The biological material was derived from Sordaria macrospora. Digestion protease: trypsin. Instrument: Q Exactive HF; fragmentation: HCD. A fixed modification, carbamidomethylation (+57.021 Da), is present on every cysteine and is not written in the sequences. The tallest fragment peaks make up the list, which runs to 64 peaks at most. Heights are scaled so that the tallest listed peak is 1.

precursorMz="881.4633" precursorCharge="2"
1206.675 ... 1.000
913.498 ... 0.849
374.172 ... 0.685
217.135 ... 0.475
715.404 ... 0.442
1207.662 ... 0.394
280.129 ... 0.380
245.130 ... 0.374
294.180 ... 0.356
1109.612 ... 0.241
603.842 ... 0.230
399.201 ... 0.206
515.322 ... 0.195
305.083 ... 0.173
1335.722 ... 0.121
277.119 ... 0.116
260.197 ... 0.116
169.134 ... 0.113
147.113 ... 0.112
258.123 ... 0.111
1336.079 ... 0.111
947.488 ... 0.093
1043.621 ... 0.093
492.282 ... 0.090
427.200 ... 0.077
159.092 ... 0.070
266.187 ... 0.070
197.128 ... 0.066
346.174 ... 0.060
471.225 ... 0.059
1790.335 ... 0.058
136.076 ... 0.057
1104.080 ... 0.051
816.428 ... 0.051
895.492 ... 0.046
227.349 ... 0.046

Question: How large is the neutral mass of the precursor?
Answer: 1760.912 Da, the result of (m/z minus 1.00728) times 2.

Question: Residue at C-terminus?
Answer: Lysine, symbol K.

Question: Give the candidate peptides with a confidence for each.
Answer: [Gln->pyro-Glu]-QAPFEPPVPTPQTELK
Match probability: 99%

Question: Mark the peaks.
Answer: {"y1": 147.113, "int. PV-CO": 169.134, "int. PV": 197.128, "int. PF-CO": 217.135, "int. PF": 245.130, "y2": 260.197, "int. FE": 277.119, "b3": 280.129, "int. PPV": 294.180, "int. PFE": 374.172, "a4": 399.201, "b4": 427.200, "int. PFEP": 471.225, "int. PPVPT": 492.282, "y11++": 603.842, "y6": 715.404, "y8-H2O": 895.492, "y8": 913.498, "y10": 1109.612, "y11": 1206.675, "y12": 1335.722}

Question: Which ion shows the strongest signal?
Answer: The identity of the m/z 1206.675 peak is y11: the last 11 residues (PPVPTPQTELK), charge 1+.

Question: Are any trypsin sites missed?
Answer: There are none.

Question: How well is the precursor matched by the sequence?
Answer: Computed m/z 881.4565, giving +7.7 ppm error.